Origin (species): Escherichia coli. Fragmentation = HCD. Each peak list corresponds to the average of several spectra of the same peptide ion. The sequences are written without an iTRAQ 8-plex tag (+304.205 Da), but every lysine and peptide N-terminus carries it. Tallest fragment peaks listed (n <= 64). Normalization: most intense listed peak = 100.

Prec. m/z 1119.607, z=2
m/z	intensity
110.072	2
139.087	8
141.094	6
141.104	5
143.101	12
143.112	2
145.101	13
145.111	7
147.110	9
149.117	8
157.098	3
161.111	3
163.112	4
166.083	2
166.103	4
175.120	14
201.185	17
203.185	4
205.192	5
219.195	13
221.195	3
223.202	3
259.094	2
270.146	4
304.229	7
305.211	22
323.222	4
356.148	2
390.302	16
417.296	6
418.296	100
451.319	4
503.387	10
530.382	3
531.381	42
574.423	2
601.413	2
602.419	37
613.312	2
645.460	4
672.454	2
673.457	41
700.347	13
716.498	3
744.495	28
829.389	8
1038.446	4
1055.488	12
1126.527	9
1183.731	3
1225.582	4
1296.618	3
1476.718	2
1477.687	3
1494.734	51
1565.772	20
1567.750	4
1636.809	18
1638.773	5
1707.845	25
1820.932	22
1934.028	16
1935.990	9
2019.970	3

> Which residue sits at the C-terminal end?
Arginine, written R.

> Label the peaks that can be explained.
b1 at 418.296 | y14 at 1494.734 | b2 at 531.381 | b4 at 673.457 | b3 at 602.419 | b5 at 744.495 | y17 at 1707.845 | y18 at 1820.932 | tag ion at 305.211 | y15 at 1565.772 | y16 at 1636.809 | a1 at 390.302 | y1 at 175.120 | y6 at 700.347 | y9 at 1055.488 | a2 at 503.387 | y10 at 1126.527 | y7 at 829.389 | a4 at 645.460 | y11 at 1225.582 | internal APT at 270.146 | y9-NH3 at 1038.446 | a5 at 716.498 | y12 at 1296.618 | y14-NH3 at 1477.687 | b10 at 1183.731 | y5 at 613.312 | y14-H2O at 1476.718 | internal PEE at 356.148 | internal EE at 259.094 | a3 at 574.423

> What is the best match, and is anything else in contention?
{"LIAAAPTAVAPEESGFYAR": "99%"}